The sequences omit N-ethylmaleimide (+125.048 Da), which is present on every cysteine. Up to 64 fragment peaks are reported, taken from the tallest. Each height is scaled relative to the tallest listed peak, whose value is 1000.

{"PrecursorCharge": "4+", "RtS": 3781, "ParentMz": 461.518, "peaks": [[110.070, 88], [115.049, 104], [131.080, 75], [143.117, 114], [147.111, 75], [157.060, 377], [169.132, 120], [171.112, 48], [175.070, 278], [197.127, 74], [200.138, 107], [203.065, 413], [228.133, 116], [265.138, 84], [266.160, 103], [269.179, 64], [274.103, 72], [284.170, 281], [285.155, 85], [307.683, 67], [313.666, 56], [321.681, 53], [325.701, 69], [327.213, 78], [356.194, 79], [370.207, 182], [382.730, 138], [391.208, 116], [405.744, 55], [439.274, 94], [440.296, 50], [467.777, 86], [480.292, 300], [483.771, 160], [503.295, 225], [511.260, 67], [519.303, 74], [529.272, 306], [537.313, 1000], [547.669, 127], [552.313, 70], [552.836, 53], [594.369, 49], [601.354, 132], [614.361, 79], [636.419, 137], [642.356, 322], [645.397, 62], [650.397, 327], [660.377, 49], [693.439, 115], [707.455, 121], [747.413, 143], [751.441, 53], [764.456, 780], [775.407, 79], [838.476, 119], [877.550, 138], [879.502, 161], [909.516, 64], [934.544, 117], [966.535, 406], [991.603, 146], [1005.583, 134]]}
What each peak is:
147.111	y1 +K
284.170	y2 +H
480.292	y4 +PV
537.313	y5 +G
650.397	y6 +I
325.701	y6^2+
934.544	y9 +GIN
467.777	y9^2+
1005.583	y10 +A
503.295	y10^2+
601.354	y12^2+ +PV
547.669	y16^3+
203.065	b2 +SD
274.103	b3 +A
529.272	b5 +VR
265.138	b5^2+
642.356	b6 +I
321.681	b6^2+
370.207	b7^2+ +P
838.476	b8 +V
909.516	b9 +A
966.535	b10 +G
483.771	b10^2+
266.160	y2-18
747.413	y7-17
511.260	b5-18
175.070	a2
614.361	a6
143.117	int AV-28
169.132	int PV-28
171.112	int AV
197.127	int PV
200.138	int IN-28
228.133	int IN
285.155	int GIN
327.213	int AVR
356.194	int AGIN
391.208	int GPVH
440.296	int AVRI
552.313	int PVAGIN
110.070	Imm-H
Rank 1: SDAVRIPVAGINIGPVHK, 0.99
Mods: none; Calculated mass: 1842.0476 Da; Share of listed intensity explained: 69%; Bond coverage: 13 of 17; From protein: Eukaryotic translation initiation factor 5B (FGENESH: predicted gene_5.522, A0A0K3CIQ8); Protein's organism: Rhodotorula toruloides

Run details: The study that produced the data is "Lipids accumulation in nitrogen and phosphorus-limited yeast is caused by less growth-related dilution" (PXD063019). The study's record names Yarrowia lipolytica and Rhodotorula toruloides. Experimental condition: strain: IFO0880; material: cells; method: label-free data-dependent acquisition, Orbitrap Fusion Lumos. Proteins were cut into peptides with trypsin. For these spectra the fragmentation method was HCD.